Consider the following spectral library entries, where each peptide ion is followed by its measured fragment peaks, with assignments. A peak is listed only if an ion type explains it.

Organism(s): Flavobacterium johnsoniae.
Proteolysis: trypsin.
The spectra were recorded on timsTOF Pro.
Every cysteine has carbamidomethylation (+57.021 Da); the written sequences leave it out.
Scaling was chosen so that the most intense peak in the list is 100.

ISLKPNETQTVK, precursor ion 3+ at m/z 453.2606
458.737	4	y8^2
475.281	4	y4
576.334	8	y5
622.846	21	y11^2
705.374	4	y6
819.431	4	y7
898.475	6	y8-H2O
916.472	100	y8
Assignment confidence: 0.99